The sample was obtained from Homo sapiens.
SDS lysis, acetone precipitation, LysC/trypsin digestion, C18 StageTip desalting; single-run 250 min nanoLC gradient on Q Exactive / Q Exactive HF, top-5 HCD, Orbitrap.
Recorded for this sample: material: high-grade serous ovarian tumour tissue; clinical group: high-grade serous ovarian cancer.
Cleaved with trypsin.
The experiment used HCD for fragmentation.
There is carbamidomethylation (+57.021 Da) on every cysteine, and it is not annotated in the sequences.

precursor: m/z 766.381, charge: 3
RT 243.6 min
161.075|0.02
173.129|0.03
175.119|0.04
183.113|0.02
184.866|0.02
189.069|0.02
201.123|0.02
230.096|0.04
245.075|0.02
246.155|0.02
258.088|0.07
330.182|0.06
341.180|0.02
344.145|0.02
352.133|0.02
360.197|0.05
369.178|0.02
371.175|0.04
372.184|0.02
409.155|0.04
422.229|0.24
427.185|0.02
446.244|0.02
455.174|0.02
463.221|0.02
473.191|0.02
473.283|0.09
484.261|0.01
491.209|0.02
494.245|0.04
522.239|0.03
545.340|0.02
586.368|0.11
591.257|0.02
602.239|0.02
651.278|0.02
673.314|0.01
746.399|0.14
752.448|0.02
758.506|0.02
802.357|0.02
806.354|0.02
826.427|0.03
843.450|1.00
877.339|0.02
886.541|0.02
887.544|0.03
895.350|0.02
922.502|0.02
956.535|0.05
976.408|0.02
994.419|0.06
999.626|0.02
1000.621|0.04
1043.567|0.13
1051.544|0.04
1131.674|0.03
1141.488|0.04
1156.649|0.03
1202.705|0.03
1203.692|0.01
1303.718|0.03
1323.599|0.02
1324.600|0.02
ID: GMYGIEN[Deamidated]EVFLSLPCILNAR (99%)
Share of listed intensity explained: 79%
Bonds covered: 17 of 19
Species: Homo sapiens
Identified fragments:
a2 161.075
int(LS-CO) 173.129
y1 175.119
int(LS-H2O) 183.113
b2 189.069
int(LS) 201.123
int(EN[Deamidated]) 245.075
y2 246.155
int(N[Deamidated]EV) 344.145
b3 352.133
y3 360.197
int(LPC) 371.175
b4 409.155
y7^2 422.229
int(YGIE) 463.221
int(EN[Deamidated]EV) 473.191
y4 473.283
int(LPCI) 484.261
a5 494.245
b5 522.239
y5 586.368
b6 651.278
y6 746.399
y7-NH3 826.427
y7 843.450
b8-H2O 877.339
b8 895.350
y8 956.535
b9-H2O 976.408
b9 994.419
y9 1043.567
b10 1141.488
y10 1156.649
y11 1303.718
b12-H2O 1323.599
b12-H2O+i 1324.600